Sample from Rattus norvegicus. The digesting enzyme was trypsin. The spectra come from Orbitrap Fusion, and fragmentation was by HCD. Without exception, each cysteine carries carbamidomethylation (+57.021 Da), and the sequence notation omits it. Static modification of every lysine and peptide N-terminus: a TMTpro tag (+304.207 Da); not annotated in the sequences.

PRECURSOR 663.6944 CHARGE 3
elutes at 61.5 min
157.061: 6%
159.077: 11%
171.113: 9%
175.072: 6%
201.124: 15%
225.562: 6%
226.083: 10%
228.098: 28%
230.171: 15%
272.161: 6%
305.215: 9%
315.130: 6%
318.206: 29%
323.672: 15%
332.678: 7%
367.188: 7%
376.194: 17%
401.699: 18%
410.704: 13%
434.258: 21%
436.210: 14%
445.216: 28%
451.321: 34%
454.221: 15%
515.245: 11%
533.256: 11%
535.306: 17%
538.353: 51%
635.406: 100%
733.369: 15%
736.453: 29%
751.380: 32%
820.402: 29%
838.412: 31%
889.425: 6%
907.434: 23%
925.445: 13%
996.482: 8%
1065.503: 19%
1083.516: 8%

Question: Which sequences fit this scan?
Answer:
1. ETESSSASAVTPSK [99%]

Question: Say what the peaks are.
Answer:
m/z 157.061: int(SS-H2O)
m/z 159.077: int(SA)
m/z 171.113: int(AV)
m/z 175.072: int(SS)
m/z 201.124: int(VT)
m/z 272.161: int(AVT)
m/z 305.215: whole tag
m/z 318.206: y3(2+)
m/z 434.258: b1
m/z 451.321: y1
m/z 535.306: b2
m/z 538.353: y2
m/z 635.406: y3
m/z 733.369: b4-H2O
m/z 736.453: y4
m/z 751.380: b4
m/z 820.402: b5-H2O
m/z 838.412: b5
m/z 907.434: b6-H2O
m/z 925.445: b6
m/z 996.482: b7
m/z 1065.503: b8-H2O
m/z 1083.516: b8